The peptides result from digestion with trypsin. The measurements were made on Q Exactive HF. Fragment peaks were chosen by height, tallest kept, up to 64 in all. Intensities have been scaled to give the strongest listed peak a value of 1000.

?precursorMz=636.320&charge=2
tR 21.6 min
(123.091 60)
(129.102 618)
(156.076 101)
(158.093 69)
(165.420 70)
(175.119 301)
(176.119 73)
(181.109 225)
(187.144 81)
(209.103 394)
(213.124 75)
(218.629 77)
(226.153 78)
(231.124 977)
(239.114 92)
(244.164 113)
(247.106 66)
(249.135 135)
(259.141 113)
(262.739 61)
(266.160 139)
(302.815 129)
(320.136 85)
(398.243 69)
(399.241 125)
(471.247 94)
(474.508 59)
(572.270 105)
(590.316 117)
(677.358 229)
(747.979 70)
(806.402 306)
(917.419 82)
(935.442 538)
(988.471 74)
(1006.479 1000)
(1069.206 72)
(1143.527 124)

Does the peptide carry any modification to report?
The answer is no.

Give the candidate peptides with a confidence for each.
KHAEESGASVTR 99%

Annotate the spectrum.
158.093 y1-NH3+; 175.119 y1+; 181.109 int(HA-CO); 209.103 int(HA); 249.135 b2-NH3+; 259.141 y2-NH3+; 266.160 b2+; 572.270 y11++; 677.358 y7+; 806.402 y8+; 935.442 y9+; 988.471 y10-H2O+; 1006.479 y10+; 1143.527 y11+